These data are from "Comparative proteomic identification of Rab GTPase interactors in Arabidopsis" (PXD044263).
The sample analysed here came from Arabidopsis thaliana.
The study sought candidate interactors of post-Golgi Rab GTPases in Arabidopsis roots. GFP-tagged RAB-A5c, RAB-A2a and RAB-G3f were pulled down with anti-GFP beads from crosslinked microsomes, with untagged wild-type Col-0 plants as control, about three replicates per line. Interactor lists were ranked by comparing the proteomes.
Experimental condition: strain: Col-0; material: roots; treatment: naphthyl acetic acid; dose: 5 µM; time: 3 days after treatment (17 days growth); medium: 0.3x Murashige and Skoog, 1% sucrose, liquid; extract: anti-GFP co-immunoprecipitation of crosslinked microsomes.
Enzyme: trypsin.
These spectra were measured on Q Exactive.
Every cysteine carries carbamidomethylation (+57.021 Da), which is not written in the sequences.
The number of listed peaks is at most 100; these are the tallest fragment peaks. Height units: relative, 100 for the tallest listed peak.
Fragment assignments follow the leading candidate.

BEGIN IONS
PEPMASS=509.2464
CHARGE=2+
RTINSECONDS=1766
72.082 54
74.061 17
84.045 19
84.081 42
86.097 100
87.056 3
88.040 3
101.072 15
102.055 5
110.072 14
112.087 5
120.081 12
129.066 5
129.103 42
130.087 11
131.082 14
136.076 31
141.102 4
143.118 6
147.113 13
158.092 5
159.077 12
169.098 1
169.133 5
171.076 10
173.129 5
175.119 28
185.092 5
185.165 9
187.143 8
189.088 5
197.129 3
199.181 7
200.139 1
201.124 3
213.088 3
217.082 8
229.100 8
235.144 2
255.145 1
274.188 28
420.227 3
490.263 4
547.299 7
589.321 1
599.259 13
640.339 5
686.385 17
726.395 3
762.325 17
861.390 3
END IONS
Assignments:
| m/z | ion |
|---|---|
| 72.082 | immonium V |
| 74.061 | a1 |
| 88.040 | immonium D |
| 112.087 | immonium R-17 |
| 158.092 | y1-17 |
| 175.119 | y1 |
| 189.088 | a2 |
| 217.082 | b2 |
| 274.188 | y2 |
| 490.263 | y4 |
| 686.385 | y6 |
Best candidate: TDDPVTDVR
Match confidence: 0.99
Calculated monoisotopic mass: 1016.4775 Da; Error: +0.8 ppm; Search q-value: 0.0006